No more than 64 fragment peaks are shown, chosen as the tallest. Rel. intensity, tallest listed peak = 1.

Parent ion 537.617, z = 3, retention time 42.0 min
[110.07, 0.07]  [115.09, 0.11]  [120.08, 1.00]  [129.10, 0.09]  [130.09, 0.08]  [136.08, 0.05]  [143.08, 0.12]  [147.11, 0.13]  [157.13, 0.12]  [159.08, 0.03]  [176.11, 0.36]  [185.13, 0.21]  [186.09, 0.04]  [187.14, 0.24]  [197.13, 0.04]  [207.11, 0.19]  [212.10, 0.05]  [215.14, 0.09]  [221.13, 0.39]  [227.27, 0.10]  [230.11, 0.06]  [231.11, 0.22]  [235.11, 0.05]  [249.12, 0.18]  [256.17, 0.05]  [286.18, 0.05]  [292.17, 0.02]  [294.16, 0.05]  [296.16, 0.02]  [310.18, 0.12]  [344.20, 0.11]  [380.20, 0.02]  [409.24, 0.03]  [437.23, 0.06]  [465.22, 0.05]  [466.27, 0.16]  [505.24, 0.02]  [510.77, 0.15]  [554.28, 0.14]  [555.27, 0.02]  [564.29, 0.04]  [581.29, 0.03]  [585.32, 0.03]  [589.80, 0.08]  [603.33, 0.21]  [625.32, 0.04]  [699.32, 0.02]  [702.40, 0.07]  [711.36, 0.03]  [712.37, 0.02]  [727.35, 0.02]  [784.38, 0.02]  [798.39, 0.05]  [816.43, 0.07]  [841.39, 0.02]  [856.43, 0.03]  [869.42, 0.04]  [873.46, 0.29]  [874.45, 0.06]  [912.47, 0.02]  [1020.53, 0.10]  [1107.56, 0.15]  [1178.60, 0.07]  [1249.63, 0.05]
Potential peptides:
#1 FTIAASFGNVHGVYK, 99%
Measured neutral mass: 1609.829 Da | Residues the ladder does not order: F1-T2
Interpreted peaks:
| m/z | ion |
|---|---|
| 120.08 | immonium F |
| 221.13 | a2 |
| 873.46 | y8 |
| 187.14 | internal TI-CO |
| 231.11 | b2-H2O |
| 185.13 | internal IA |
| 603.33 | y5 |
| 207.11 | internal SF-CO |
| 249.12 | b2 |
| 466.27 | y4 |
| 510.77 | y9++ |
| 1107.56 | y10 |
| 554.28 | y10++ |
| 147.11 | y1 |
| 157.13 | internal IA-CO |
| 310.18 | y2 |
| 143.08 | internal AA |
| 344.20 | b3-H2O |
| 115.09 | internal AA-CO |
| 1020.53 | y9 |
| 215.14 | internal TI |
| 129.10 | y1-H2O |
| 589.80 | y11++ |
| 130.09 | y1-NH3 |
| 110.07 | immonium H |
| 1178.60 | y11 |
| 816.43 | y7 |
| 702.40 | y6 |
| 230.11 | internal AAS |
| 437.23 | y8++ |
| 294.16 | internal VHG |
| 256.17 | internal IAA |
| 286.18 | internal TIA |
| 1249.63 | y12 |
| 235.11 | internal SF |
| 212.10 | internal AAS-H2O |
| 136.08 | immonium Y |
| 625.32 | y12++ |
| 564.29 | b11-H2O++ |
| 197.13 | internal TI-H2O |
| 159.08 | internal AS |
| 856.43 | y8-NH3 |
| 581.29 | y11-NH3++ |
| 409.24 | y3 |
| 292.17 | y2-H2O |

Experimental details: The peptides result from digestion with trypsin. Which fragmentation method? HCD.